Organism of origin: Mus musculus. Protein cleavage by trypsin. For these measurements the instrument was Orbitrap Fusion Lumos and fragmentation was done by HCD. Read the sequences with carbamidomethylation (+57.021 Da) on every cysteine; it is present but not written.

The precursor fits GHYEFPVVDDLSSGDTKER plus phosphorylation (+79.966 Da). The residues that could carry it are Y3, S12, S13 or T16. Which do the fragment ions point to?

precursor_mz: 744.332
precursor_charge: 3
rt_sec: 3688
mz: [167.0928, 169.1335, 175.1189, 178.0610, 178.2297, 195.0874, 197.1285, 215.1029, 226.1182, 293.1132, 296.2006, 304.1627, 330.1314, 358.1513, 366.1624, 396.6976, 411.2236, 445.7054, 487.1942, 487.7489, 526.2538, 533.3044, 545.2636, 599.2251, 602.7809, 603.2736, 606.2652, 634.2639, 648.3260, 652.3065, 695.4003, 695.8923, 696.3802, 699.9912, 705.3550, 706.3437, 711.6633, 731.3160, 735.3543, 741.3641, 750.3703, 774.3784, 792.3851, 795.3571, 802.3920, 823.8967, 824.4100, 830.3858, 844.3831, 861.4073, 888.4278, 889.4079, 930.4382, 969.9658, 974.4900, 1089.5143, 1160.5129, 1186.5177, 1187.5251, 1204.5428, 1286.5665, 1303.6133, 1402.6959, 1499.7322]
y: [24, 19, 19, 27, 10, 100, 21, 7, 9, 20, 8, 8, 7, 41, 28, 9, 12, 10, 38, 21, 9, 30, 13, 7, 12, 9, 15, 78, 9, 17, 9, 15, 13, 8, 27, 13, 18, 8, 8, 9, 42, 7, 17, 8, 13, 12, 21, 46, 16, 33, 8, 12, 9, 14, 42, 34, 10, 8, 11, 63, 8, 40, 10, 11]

Judged by y7 2+ at 396.6976 and y7 at 792.3851, the fit is to S12 and not to S13. The site that agrees with y4 at 533.3044, y6 at 705.3550 and y7 at 792.3851 is S12 and not T16. Looking at b3 at 358.1513, b5 at 634.2639 and b7 at 830.3858, the match is with S12, not with Y3. S12 carries the modification: GHYEFPVVDDLS[Phospho]SGDTKER.

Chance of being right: 98%
Interpreted peaks: {"195.0874": "b2", "634.2639": "b5", "1204.5428": "y11-H3PO4", "830.3858": "b7", "974.4900": "y9-H3PO4", "750.3703": "y14-H3PO4 2+", "358.1513": "b3", "1303.6133": "y12-H3PO4", "487.1942": "b4", "1089.5143": "y10-H3PO4", "861.4073": "y8-H3PO4", "533.3044": "y4", "366.1624": "b6 2+", "705.3550": "y6", "167.0928": "a2", "197.1285": "internal PV", "487.7489": "y9-H3PO4 2+", "293.1132": "internal YE", "169.1335": "internal PV-CO", "175.1189": "y1", "711.6633": "parent-H3PO4 3+", "652.3065": "y12-H3PO4 2+", "792.3851": "y7", "606.2652": "a5", "969.9658": "y17-H3PO4 2+", "545.2636": "y10-H3PO4 2+", "802.3920": "a7", "823.8967": "y15-H3PO4 2+", "602.7809": "y11-H3PO4 2+", "411.2236": "internal PVVD", "1499.7322": "y14-H3PO4", "1402.6959": "y13-H3PO4", "526.2538": "internal PVVDD", "648.3260": "y5", "396.6976": "y7 2+", "731.3160": "b6", "304.1627": "y2", "888.4278": "y16-H3PO4 2+", "774.3784": "y7-H2O", "330.1314": "internal VDD", "215.1029": "internal VD"}